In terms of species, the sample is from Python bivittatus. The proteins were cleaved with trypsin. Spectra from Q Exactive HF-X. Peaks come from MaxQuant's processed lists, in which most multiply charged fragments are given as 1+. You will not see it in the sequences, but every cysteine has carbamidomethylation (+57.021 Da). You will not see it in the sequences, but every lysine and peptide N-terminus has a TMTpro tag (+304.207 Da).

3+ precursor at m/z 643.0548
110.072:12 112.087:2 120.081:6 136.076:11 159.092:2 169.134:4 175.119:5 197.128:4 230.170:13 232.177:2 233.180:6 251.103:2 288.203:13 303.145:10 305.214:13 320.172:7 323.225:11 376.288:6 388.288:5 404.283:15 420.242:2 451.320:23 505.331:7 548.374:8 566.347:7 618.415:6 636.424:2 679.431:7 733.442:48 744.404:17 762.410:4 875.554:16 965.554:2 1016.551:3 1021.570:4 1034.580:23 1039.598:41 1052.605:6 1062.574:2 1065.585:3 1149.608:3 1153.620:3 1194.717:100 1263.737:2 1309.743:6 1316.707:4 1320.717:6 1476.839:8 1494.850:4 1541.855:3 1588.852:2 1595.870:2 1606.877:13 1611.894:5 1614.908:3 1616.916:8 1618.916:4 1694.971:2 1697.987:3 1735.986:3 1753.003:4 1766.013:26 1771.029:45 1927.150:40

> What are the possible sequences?
1) VTLN[Deamidated]YRPVIDK - 99%

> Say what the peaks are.
451.32 [y1 +K]; 566.35 [y2 +D]; 679.43 [y3 +I]; 875.55 [y5 +PV]; 1194.72 [y7 +YR]; 1309.74 [y8 +N[Deamidated]]; 404.28 [b1 +V]; 505.33 [b2 +T]; 618.42 [b3 +L]; 733.44 [b4 +N[Deamidated]]; 1052.61 [b6 +YR]; 1476.84 [b10]; 376.29 [a1]; 1927.15 [prec]; 169.13 [int PV-CO]; 197.13 [int PV]; 320.17 [int YR]; 112.09 [imm R-NH3]; 136.08 [imm Y]; 305.21 [intact tag]